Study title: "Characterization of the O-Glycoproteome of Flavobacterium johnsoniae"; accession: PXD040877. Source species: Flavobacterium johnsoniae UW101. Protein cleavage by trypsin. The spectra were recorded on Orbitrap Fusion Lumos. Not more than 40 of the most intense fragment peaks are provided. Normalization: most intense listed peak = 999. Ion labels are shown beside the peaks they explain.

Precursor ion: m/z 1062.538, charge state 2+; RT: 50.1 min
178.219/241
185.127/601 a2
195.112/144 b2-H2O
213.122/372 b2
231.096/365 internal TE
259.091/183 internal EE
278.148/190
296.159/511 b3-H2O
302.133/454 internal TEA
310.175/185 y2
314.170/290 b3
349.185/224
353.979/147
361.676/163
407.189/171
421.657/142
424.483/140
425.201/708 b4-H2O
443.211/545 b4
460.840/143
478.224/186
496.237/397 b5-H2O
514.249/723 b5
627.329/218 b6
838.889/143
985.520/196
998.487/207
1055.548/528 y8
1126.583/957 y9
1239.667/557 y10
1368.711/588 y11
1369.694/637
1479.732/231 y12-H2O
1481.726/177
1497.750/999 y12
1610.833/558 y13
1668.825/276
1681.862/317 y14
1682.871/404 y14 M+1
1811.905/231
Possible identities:
1) (+42.01)-GLTEAIEEIAALREEFYK - 90%
PTMs: acetylation on the N-terminus; Chemical formula: C96H150N22O32; Backbone bonds with an ion: 10 of 17; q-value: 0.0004; Protein: succinate dehydrogenase (Fjoh_0676, A5FM52); Position in protein: 550-567; Stretches of unproven order: G1-L2, A11-F16, Y17-K18